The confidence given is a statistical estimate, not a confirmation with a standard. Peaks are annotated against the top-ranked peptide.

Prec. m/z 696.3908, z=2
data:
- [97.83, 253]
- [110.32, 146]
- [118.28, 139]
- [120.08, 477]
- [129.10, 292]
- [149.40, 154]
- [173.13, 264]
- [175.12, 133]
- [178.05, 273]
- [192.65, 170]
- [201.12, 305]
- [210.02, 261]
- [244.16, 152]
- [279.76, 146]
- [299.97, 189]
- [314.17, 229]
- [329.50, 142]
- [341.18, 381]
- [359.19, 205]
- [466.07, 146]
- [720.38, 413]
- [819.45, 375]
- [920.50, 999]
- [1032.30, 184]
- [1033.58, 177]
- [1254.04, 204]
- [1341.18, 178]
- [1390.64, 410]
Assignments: 720.38 -> y7, 819.45 -> y8 +V, 920.50 -> y9 +T, 1033.58 -> y10 +L, 201.12 -> b2 +IS, 359.19 -> b4 +GT, 129.10 -> y1-H2O, 341.18 -> b4-H2O, 173.13 -> a2
Shortlist:
1) ISGTLTVTGTSLNK | fairly confident, 90%
Modified residues: none | Mass error: +0.2 ppm | Explained intensity: 46% | Bonds covered: 5 of 13 | Protein match: Endonuclease/exonuclease/phosphatase (Fjoh_0074, A5FNW0) | Residues: 707-720 | Taxon: Flavobacterium johnsoniae | Residues whose order the peaks leave open: I1-S2, G3-T4, T8-K14

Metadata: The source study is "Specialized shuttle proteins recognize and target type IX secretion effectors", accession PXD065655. The sample under study is from Flavobacterium johnsoniae. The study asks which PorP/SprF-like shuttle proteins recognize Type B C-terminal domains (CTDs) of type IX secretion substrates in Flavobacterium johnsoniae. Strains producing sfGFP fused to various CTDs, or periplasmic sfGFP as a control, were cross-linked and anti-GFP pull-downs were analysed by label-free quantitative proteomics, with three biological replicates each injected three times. Sample conditions: strain: CJ1827 (streptomycin-resistant derivative of ATCC 17061); material: cell lysate; medium: Casitone Yeast Extract (CYE); extract: anti-GFP co-immunoprecipitation after DSSO cross-linking. The proteins had been digested by trypsin. Analysis was carried out on Q Exactive Plus. Multiply charged fragments may be listed at their singly charged m/z, since the data were charge-deconvoluted.